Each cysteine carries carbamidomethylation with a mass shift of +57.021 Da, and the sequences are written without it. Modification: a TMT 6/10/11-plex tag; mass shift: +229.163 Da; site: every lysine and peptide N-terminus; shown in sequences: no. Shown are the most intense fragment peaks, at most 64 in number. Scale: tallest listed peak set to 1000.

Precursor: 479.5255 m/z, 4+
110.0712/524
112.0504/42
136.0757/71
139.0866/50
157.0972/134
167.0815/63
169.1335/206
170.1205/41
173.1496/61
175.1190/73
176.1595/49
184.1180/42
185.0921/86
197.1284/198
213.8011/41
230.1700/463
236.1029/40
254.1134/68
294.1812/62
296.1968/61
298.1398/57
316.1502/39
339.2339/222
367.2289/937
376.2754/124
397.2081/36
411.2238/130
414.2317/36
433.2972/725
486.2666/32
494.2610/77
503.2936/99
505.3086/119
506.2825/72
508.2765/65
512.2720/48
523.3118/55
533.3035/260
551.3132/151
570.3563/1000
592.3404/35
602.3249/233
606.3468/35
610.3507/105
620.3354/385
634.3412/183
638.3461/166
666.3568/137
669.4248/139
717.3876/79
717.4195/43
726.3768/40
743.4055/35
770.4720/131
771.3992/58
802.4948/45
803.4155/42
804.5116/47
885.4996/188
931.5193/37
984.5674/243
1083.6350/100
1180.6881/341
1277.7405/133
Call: HPSSPPVVDTVHGK
Match probability: 0.99
Modified residues: only the fixed ones; Chemical formula: C80[13C]8H141N21[15N]2O24; Intensity explained: 79%; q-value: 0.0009; From protein: Liver carboxylesterase 1 (CES1, P23141); Protein's organism: Homo sapiens; Termini: one end was not made by the enzyme
Ion assignments:
110.0712 imm. H
157.0972 PS-CO internal
167.0815 PS-H2O internal
169.1335 PV-CO internal
184.1180 b1^2
185.0921 PS internal
197.1284 PV internal
230.1700 tag ion
294.1812 PPV internal
296.1968 PVV internal
298.1398 VDT-H2O internal
316.1502 VDT internal
339.2339 a1
367.2289 b1
376.2754 y1
411.2238 PVVD internal
433.2972 y2
508.2765 PPVVD internal
512.2720 PVVDT internal
533.3035 b3-H2O
551.3132 b3
570.3563 y3
610.3507 a4
620.3354 b4-H2O
638.3461 b4
669.4248 y4
717.3876 b5-H2O
770.4720 y5
885.4996 y6
931.5193 b7
984.5674 y7
1083.6350 y8
1180.6881 y9
1277.7405 y10

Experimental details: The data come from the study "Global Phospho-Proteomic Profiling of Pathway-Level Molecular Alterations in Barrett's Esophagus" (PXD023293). The material is from Homo sapiens. Sample conditions: material: esophageal biopsy; multiplexed: Barrett's esophagus, paired adjacent normal and non-Barrett's control biopsies. Cleaved with trypsin. The instrument used was Q Exactive HF-X. Charge deconvolution was applied to those fragments whose charge was readable.